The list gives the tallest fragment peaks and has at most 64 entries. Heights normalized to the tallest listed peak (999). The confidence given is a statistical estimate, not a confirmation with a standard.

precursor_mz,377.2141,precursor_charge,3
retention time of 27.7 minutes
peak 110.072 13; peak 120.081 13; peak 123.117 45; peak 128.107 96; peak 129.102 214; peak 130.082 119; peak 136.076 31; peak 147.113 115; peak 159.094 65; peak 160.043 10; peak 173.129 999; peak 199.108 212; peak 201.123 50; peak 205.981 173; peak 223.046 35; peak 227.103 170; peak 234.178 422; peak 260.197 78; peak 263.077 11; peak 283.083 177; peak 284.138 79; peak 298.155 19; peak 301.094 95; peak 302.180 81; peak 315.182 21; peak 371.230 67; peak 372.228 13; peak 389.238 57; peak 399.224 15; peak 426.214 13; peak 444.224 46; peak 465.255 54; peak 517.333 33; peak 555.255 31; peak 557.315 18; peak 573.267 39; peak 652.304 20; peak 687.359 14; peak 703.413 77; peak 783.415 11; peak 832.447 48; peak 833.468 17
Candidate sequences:
1. SIPEWKELK (firm)
Modified residues: none
Theoretical neutral mass: 1128.6179 Da
Mass error: +2.3 ppm
Explained intensity: 60%
Bond coverage: 7 of 8
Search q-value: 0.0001
Protein: DNA-directed RNA polymerase subunit Rpo3 (rpo3, Q8U0E4)
Position in protein: 166-174
Species: Pyrococcus furiosus
Measured neutral mass: 1128.620 Da
Interpreted peaks: y1-H2O = 129.10 | y1 = 147.11 | Imm-W = 159.09 | a2 = 173.13 | int PE-CO = 199.11 | b2 = 201.12 | int PE = 227.10 | y2 = 260.20 | int WK = 315.18 | y3-H2O = 371.23 | y3 = 389.24 | int EWK-H2O = 426.21 | int EWK = 444.22 | y7++ = 465.26 | y4 = 517.33 | int EWKE = 573.27 | y5 = 703.41 | y6 = 832.45

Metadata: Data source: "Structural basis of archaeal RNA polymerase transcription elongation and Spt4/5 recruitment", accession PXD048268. Sample organism: Pyrococcus furiosus. Protease used: trypsin. Instrument for these spectra: Q Exactive HF.